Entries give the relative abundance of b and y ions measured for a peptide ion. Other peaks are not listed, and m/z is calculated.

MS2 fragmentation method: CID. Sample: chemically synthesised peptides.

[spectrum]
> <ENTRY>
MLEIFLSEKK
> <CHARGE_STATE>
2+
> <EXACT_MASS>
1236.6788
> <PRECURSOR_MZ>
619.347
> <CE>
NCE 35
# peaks
(245.132,31) b2
(275.208,23) y2
(374.174,51) b3
(404.250,5) y3
(432.763,2) y7++
(487.258,12) b4
(491.282,34) y4
(497.284,24) y8++
(553.826,34) y9++
(604.366,33) y5
(634.327,10) b5
(747.411,11) b6
(751.435,100) y6
(834.443,3) b7
(864.519,67) y7
(963.486,12) b8
(993.562,93) y8
(1091.581,3) b9
(1106.646,11) y9

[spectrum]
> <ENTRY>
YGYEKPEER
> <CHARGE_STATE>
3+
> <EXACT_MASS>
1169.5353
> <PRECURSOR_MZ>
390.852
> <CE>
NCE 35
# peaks
(221.092,9) b2
(265.632,4) y4++
(304.162,3) y2
(329.680,4) y5++
(475.733,66) y7++
(504.243,100) y8++
(530.257,8) y4

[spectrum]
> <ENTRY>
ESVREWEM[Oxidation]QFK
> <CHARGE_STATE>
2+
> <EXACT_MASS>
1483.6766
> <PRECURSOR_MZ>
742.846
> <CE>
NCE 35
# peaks
(294.181,21) y2
(301.151,4) b5++
(422.240,21) y3
(442.702,12) y6++
(472.251,33) b4
(507.223,8) y7++
(532.229,12) b8++
(569.275,83) y4
(585.274,21) y8++
(596.259,79) b9++
(601.294,21) b5
(634.808,8) y9++
(669.793,42) b10++
(678.324,100) y10++
(698.318,79) y5
(787.373,33) b6
(884.397,21) y6
(916.416,92) b7
(1013.440,8) y7
(1063.451,21) b8
(1191.510,25) b9
(1338.578,25) b10
(1355.641,12) y10

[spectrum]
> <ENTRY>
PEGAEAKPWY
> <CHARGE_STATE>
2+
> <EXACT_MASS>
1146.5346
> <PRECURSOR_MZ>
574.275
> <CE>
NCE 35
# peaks
(182.081,4) y1
(227.103,26) b2
(284.124,33) b3
(355.161,13) b4
(368.160,5) y2
(390.698,1) b8++
(461.227,4) y8++
(465.213,44) y3
(484.204,72) b5
(525.748,1) y9++
(555.241,25) b6
(593.308,13) y4
(664.345,43) y5
(683.336,35) b7
(780.389,5) b8
(793.388,27) y6
(864.425,9) y7
(921.446,100) y8
(966.468,16) b9
(1050.489,18) y9

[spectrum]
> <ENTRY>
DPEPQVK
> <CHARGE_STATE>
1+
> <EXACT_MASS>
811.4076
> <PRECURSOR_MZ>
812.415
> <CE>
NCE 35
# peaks
(471.293,27) y4
(600.335,2) y5
(666.309,5) b6
(697.388,100) y6

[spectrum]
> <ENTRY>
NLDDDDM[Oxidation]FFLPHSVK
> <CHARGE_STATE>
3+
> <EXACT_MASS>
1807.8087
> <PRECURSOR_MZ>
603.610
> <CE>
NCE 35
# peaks
(228.134,4) b2
(340.708,2) y6++
(561.294,2) y9++
(567.325,4) y5
(618.808,2) y10++
(676.321,1) y11++
(680.409,1) y6
(733.835,8) y12++
(782.325,4) b13++
(791.348,100) y13++
(831.859,2) b14++
(847.890,2) y14++

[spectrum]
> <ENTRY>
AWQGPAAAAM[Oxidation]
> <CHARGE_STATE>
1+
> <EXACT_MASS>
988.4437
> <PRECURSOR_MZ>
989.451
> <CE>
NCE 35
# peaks
(379.165,4) y4
(386.182,2) b3
(443.204,2) b4
(540.257,6) b5
(547.254,26) y6
(604.276,75) y7
(611.294,11) b6
(682.331,50) b7
(732.334,48) y8
(753.368,86) b8
(824.405,100) b9
(918.414,2) y9

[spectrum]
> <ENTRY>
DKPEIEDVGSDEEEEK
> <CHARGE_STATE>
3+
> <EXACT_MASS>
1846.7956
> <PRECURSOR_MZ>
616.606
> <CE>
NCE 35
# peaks
(244.129,12) b2
(276.155,8) y2
(332.145,2) y5++
(341.182,3) b3
(356.679,6) b6++
(389.659,3) y6++
(405.198,10) y3
(414.193,21) b7++
(433.175,17) y7++
(461.685,42) y8++
(463.727,45) b8++
(470.225,10) b4
(492.238,27) b9++
(511.220,17) y9++
(534.241,13) y4
(535.754,17) b10++
(568.733,15) y10++
(583.309,18) b5
(593.267,27) b11++
(633.254,8) y11++
(657.788,13) b12++
(663.283,19) y5
(689.796,5) y12++
(712.351,19) b6
(722.310,20) b13++
(754.318,4) y13++
(778.310,37) y6
(786.831,26) b14++
(802.844,17) y14++
(827.378,78) b7
(851.352,39) b15++
(865.342,34) y7
(866.892,4) y15++
(922.364,100) y8
(926.447,34) b8
(983.468,9) b9
(1021.432,3) y9
(1070.500,1) b10
(1136.459,3) y10

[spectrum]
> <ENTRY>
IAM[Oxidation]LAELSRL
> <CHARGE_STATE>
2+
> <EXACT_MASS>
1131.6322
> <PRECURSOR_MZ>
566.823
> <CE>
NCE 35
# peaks
(288.203,12) y2
(332.164,11) b3
(375.235,18) y3
(445.248,15) b4
(474.763,15) y8++
(488.319,17) y4
(501.276,100) b9++
(510.281,6) y9++
(516.285,13) b5
(617.362,27) y5
(645.328,8) b6
(688.399,24) y6
(758.412,13) b7
(801.483,16) y7
(845.444,8) b8
(948.518,5) y8
(1001.545,5) b9
(1019.555,2) y9

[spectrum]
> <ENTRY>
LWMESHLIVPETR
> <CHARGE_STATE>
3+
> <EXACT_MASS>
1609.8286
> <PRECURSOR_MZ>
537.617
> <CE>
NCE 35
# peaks
(251.635,13) y4++
(276.167,3) y2
(300.171,23) b2
(301.169,6) y5++
(392.676,2) b6++
(405.209,2) y3
(431.211,3) b3
(449.218,5) b7++
(482.782,2) y8++
(502.262,36) y4
(505.760,13) b8++
(526.298,7) y9++
(555.294,20) b9++
(560.254,2) b4
(590.820,11) y10++
(601.330,18) y5
(647.286,1) b5
(656.340,100) y11++
(668.342,1) b11++
(714.414,5) y6
(718.866,3) b12++
(749.380,15) y12++
(784.345,1) b6
(827.499,2) y7
(897.429,5) b7
(1010.513,7) b8
(1109.581,5) b9